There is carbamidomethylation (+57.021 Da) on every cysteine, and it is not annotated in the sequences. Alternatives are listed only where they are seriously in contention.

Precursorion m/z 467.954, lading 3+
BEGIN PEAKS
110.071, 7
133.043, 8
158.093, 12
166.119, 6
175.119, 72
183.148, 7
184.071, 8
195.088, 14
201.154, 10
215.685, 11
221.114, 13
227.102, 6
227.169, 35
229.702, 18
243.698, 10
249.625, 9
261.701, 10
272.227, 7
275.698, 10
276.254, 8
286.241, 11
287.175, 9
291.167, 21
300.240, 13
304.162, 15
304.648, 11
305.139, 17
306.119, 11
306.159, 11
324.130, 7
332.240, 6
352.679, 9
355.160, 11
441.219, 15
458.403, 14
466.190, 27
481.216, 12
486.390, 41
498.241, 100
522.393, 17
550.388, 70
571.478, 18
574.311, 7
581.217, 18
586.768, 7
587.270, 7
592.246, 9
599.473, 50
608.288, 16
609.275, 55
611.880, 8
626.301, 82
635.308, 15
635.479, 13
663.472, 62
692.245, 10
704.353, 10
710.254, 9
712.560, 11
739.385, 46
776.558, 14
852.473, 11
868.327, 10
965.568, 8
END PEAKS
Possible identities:
1) [+32.0564]-M[+15.9949]K[+32.0564]PILLQGHER (prob. 0.90)
Elemental formula: C62H100[2H]8N18O16S | Calculated monoisotopic mass: 1400.8414 Da | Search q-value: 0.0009 | Protein match: Eukaryotic translation initiation factor 3 subunit I (Eif3i, Q9QZD9) | Residues: 1-11 | Neutral mass: 1400.840 Da | Stretches of unproven order: K2-I4
Annotation: {"110.071": "imm. H", "158.093": "y1-NH3", "175.119": "y1", "195.088": "internal GH", "221.114": "y3^2+", "249.625": "y4^2+", "275.698": "b4^2+", "276.254": "b2-CH4SO", "304.162": "y2", "304.648": "y5-H2O^2+", "305.139": "y5-NH3^2+", "306.119": "internal GHE-H2O", "324.130": "internal GHE", "332.240": "b5^2+", "441.219": "y3", "481.216": "y4-NH3", "486.390": "b4-CH4SO", "498.241": "y4", "522.393": "a4", "550.388": "b4", "599.473": "b5-CH4SO", "608.288": "y5-H2O", "609.275": "y5-NH3", "611.880": "y10^2+", "626.301": "y5", "635.479": "a5", "663.472": "b5", "712.560": "b6-CH4SO", "739.385": "y6", "776.558": "b6", "852.473": "y7"}

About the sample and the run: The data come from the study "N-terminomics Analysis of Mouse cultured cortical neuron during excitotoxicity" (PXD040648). Organism of origin: Mus musculus. The sample: strain: C57BL/6; material: primary cortical neurons (embryonic, 7 days in vitro); medium: neurobasal medium with B27; extract: N-terminal peptide enrichment (TAILS); fraction: fraction 2. The proteins were cleaved with trypsin. These are HCD spectra acquired on LTQ Orbitrap.